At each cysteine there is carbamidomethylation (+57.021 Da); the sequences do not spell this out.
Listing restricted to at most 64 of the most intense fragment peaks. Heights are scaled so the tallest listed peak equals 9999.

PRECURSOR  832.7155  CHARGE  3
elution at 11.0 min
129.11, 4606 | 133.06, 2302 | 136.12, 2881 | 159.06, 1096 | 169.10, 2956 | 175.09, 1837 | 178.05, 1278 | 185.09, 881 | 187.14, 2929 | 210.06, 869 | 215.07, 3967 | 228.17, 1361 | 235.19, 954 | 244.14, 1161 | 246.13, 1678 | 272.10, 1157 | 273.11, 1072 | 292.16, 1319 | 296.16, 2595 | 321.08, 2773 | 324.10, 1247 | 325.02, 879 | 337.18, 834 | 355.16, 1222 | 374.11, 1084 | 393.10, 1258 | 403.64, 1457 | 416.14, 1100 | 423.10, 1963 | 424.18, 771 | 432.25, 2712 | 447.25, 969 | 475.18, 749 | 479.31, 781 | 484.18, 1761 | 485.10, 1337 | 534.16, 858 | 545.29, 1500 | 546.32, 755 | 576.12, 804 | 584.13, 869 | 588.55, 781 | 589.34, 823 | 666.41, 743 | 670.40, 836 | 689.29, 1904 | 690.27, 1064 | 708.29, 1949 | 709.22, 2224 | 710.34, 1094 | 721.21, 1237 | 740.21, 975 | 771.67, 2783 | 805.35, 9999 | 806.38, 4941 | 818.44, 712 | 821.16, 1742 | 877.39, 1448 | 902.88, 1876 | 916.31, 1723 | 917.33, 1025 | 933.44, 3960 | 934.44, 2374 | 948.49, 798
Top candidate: VDGTCCYVTTYKDQPYLWAR (99%)
Modified residues: only the fixed ones
Neutral mass: 2495.125 Da
Residues the ladder does not order: V1-D2, T4-C6, Y11-D13
Fragment annotation: 805.35 = y6; 806.38 = y6 M+1; 215.07 = b2; 933.44 = y7; 187.14 = a2 or b4 2+; 136.12 = Imm-Y; 771.67 = y12 2+; 432.25 = y3; 934.44 = y7 M+1; 708.29 = y5; 902.88 = y14 2+; 175.09 = y1; 821.16 = y13 2+; 246.13 = y2; 545.29 = y4; 355.16 = b4-H2O; 244.14 = a3; 272.10 = b3; 159.06 = Imm-W; 670.40 = y10 2+

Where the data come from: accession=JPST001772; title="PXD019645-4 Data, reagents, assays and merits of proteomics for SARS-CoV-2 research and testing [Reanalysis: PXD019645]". Cell lysates digested, fractionated, analysed by LC-MS/MS on an Orbitrap Fusion Lumos. Proteolysis was carried out with trypsin. The instrument used was Orbitrap Fusion Lumos. Low-resolution MS/MS; allow 0.5 m/z on fragment masses.